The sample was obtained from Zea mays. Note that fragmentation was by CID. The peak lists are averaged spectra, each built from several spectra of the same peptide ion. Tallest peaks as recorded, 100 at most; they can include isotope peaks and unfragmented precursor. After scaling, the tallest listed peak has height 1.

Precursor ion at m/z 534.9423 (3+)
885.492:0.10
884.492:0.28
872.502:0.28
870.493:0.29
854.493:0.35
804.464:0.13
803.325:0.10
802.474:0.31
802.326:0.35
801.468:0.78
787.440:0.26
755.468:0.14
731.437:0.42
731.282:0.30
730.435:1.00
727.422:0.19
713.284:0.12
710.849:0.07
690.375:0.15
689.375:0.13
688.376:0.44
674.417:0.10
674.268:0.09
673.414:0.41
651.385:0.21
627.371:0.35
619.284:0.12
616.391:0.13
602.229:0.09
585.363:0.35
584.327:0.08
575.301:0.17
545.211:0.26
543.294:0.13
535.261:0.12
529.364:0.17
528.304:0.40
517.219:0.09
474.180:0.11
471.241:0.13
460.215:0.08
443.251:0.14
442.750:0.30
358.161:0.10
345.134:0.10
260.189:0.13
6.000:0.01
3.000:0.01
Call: SQEEAWAAGGSGVLLK
P(correct): 99%
Backbone bonds with an ion: 10 of 15 | Order taken from the database: S1-E3, G12-L14, L15-K16
Peak labels: 260.189 -> y2; 345.134 -> b3; 474.180 -> b4; 517.219 -> a5; 529.364 -> y5; 545.211 -> b5; 616.391 -> y6; 673.414 -> y7; 674.417 -> y7 13C; 713.284 -> b6-18; 730.435 -> y8; 731.282 -> b6; 731.437 -> y8 13C; 801.468 -> y9; 802.326 -> b7; 802.474 -> y9 13C; 803.325 -> b7 13C; 854.493 -> y10-18; 872.502 -> y10